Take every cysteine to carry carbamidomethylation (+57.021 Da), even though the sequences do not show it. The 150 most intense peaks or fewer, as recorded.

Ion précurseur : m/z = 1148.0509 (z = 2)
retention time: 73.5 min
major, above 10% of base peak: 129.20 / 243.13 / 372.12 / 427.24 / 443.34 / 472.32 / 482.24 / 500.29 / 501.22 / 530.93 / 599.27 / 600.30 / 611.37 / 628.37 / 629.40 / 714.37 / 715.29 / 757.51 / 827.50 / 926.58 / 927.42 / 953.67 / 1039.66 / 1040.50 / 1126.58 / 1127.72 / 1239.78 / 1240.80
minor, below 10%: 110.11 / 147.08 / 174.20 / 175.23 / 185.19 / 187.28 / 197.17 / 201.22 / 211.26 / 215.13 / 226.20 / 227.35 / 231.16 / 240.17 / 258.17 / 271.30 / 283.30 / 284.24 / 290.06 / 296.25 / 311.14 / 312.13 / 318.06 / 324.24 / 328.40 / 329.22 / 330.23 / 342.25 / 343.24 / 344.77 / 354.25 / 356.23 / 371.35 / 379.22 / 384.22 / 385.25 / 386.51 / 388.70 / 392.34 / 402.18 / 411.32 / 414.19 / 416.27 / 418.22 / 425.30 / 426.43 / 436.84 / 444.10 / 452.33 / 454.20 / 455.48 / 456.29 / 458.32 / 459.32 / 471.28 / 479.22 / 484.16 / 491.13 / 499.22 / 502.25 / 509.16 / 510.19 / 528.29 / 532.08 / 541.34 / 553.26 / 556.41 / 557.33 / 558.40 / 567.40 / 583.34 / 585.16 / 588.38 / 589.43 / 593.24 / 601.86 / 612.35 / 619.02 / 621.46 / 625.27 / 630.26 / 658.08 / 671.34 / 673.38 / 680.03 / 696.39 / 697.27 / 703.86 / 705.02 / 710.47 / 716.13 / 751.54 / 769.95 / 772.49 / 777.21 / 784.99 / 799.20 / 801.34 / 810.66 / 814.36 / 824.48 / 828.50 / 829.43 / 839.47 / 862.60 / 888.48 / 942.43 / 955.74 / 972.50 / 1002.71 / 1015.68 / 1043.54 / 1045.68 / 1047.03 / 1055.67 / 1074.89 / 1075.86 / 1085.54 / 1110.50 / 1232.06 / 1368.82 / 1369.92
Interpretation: not identified

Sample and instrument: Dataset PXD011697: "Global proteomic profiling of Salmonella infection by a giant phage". The sample derives from Salmonella phage SPN3US. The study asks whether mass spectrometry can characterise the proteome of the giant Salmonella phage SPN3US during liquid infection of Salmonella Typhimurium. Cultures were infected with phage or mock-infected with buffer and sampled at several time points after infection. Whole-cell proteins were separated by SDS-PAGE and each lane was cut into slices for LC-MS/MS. The sample: material: cells; medium: M9CA medium with glucose. The digestion used trypsin. Data were collected on Orbitrap Fusion Lumos. Expect fragment mass errors of up to 0.5 m/z.